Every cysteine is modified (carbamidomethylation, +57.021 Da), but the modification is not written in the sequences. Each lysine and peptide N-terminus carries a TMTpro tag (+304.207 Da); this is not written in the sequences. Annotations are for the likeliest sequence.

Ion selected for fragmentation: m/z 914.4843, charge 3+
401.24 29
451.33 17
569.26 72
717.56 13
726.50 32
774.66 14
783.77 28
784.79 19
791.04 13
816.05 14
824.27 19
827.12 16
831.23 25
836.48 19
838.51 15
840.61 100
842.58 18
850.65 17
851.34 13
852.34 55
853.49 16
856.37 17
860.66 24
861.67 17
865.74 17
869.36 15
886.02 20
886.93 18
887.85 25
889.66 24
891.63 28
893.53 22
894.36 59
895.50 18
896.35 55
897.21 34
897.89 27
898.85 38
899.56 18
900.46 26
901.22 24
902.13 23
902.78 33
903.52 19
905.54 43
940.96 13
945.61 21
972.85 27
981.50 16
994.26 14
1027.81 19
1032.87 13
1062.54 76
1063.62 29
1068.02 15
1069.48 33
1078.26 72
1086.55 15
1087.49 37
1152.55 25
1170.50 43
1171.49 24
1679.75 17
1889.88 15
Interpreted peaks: y4 401.24, y6 569.26, y9 852.34, y11 1062.54, b5 869.36, b7 1069.48, b8 1170.50, b11^2+ 726.50, b12^2+ 783.77, b13 1679.75, b13^2+ 840.61, b15 1889.88, b15^2+ 945.61, b16^2+ 994.26, b18^2+ 1087.49, b5-18 851.34, b8-18 1152.55, b15-98^2+ 896.35, b18-18^2+ 1078.26, b19-98^2+ 1086.55, y9 M+1 853.49, y11 M+1 1063.62, b8 M+1 1171.49
Likeliest peptide: SPT[Phospho]QAAETPALDLPLPSVPAPATL
Confidence in the match: low, 55%
Competing matches: S[Phospho]PTQAAETPALDLPLPSVPAPATL [very low, 35%]
From protein: Negative elongation factor B (Nelfb, Q8C4Y3) | Precursor neutral mass: 2740.431 Da

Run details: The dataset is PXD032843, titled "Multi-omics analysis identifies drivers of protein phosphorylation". The sample was taken from Mus musculus. The sample: strain: Collaborative Cross strains (mixed in multiplex); material: kidney; treatment: fasted 6 hours; extract: Fe-NTA phosphopeptide enrichment; multiplexed samples: male and female mice of 58 Collaborative Cross strains plus pooled reference. The protease used was Lys-C. The fragmentation method was CID. Fragment m/z values are accurate only to about 0.5.